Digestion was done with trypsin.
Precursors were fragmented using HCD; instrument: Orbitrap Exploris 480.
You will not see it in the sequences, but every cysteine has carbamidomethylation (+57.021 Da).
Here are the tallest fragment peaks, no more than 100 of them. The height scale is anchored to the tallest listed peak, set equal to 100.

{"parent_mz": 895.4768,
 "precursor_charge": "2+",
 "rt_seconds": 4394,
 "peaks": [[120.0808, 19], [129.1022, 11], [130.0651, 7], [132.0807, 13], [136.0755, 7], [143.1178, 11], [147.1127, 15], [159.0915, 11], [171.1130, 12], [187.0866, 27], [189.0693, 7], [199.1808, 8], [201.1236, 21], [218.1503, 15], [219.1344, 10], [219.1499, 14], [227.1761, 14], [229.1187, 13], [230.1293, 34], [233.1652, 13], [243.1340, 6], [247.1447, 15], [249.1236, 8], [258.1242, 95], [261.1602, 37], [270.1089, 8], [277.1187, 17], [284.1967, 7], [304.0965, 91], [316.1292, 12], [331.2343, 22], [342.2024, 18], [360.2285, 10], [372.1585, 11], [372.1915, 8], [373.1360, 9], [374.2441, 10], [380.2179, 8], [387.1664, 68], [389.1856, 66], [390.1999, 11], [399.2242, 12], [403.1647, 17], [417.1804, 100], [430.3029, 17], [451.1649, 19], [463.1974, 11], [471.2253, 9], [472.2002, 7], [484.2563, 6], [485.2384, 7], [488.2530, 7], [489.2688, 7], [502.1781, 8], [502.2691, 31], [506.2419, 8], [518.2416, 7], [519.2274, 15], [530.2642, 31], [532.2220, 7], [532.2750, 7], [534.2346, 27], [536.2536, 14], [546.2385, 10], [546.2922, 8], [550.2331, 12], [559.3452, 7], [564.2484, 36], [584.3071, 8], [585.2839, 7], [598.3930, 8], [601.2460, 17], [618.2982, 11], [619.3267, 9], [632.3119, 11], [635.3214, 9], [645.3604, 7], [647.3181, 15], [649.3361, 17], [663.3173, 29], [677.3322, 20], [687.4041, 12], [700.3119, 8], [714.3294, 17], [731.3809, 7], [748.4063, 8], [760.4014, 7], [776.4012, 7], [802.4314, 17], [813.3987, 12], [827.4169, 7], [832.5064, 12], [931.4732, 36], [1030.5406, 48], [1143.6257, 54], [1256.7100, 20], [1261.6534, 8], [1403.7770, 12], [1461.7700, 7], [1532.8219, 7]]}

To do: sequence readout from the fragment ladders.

The neutral mass of the precursor (m/z 895.4768, 2+) is 1788.939 Da.

Beginning at water plus a proton (19.018), read the y ions from the C-terminus:
y1 147.1127: +128.0949 = K
y2 218.1503: +71.0376 = A
y3 331.2343: +113.0840 = L/I
y4 430.3029: +99.0686 = V
y5 559.3452: +129.0423 = E
y6 687.4041: +128.0589 = Q
y7 802.4314: +115.0273 = D
y8 931.4732: +129.0418 = E
y9 1030.5406: +99.0674 = V
y10 1143.6257: +113.0851 = L/I
y11 1256.7100: +113.0843 = L/I
y12 1403.7770: +147.0670 = F
y13 1532.8219: +129.0449 = E
MH+ - last y ion: 257.12 = a mass that would fit A + W, or E + K

Starting from a proton (1.007), the b series reads from the N-terminus:
b2 258.1242: +257.1169 = a mass that would fit A + W, or E + Q
b3 387.1664: +129.0422 = E
b4 534.2346: +147.0682 = F
b5 647.3181: +113.0835 = L/I
b6 760.4014: +113.0833 = L/I

These steps get as far as [257.1169 Da]EFLLVEDQEVLAK, leaving the gaps open. Leu and Ile weigh the same, so both are written L.

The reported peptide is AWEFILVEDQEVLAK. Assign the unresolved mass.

AW weighs 257.116, for the gap of 257.1169.
Total: 1788.930 Da calculated, 1788.939 Da from the precursor.

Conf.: firm, 99%
Interpreted peaks:
m/z 258.12: b2+
m/z 387.17: b3+
m/z 1143.63: y10+
m/z 1030.54: y9+
m/z 931.47: y8+
m/z 230.13: a2+
m/z 534.23: b4+
m/z 331.23: y3+
m/z 201.12: y2-NH3+
m/z 1256.71: y11+
m/z 120.08: imm. F
m/z 342.20: LVE internal
m/z 430.30: y4+
m/z 802.43: y7+
m/z 647.32: b5+
m/z 218.15: y2+
m/z 147.11: y1+
m/z 687.40: y6+
m/z 1403.78: y12+
m/z 463.20: WEF internal
m/z 390.20: EFI internal
m/z 159.09: imm. W
m/z 129.10: y1-H2O+
m/z 374.24: FIL internal
m/z 373.14: EDQ internal
m/z 619.33: a5+
m/z 506.24: a4+
m/z 502.18: EDQE internal
m/z 372.19: EFI-H2O internal
m/z 284.20: VLA internal
m/z 559.35: y5+
m/z 760.40: b6+
m/z 472.20: VEDQ internal
m/z 1532.82: y13+